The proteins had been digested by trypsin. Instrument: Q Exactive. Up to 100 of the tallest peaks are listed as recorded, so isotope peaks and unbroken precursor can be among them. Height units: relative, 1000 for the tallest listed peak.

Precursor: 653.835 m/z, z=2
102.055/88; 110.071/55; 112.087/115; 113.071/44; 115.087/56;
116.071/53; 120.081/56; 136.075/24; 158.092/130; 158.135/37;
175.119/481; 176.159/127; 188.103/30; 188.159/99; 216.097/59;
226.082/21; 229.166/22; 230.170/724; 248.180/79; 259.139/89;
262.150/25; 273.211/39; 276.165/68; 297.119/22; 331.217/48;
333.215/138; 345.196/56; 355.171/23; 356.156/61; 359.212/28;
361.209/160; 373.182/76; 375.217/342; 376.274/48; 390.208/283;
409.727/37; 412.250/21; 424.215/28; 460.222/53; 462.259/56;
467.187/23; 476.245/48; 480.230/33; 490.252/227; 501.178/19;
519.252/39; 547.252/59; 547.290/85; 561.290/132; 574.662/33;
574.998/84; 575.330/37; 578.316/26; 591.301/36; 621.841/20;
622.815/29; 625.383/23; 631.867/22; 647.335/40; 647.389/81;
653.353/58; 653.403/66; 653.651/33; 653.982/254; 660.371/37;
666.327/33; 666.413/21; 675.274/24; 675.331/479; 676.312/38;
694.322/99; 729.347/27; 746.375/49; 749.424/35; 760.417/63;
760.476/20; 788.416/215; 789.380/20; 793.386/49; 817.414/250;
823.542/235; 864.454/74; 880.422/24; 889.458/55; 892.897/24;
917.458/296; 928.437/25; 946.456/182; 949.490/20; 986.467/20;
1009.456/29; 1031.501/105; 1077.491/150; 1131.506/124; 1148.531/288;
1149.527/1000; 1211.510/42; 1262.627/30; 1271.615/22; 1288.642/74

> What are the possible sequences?
[+229.1629]-MEANLENTR [very high, 99%]

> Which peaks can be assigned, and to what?
102.055 [imm. E], 112.087 [imm. R-NH3], 158.092 [y1-NH3], 175.119 [y1], 230.170 [tag ion], 259.139 [y2-NH3], 276.165 [y2], 333.215 [a1], 361.209 [b1], 373.182 [y3-NH3], 390.208 [y3], 462.259 [a2], 490.252 [b2], 519.252 [y4], 561.290 [b3], 647.335 [a4], 675.331 [b4], 729.347 [y6-NH3], 746.375 [y6], 760.417 [a5], 788.416 [b5], 817.414 [y7], 889.458 [a6], 917.458 [b6], 928.437 [y8-H2O], 946.456 [y8], 1031.501 [b7]

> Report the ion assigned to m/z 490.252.
m/z: 490.252 | Ion: b2 | Description: the first 2 residues (ME), charge 1+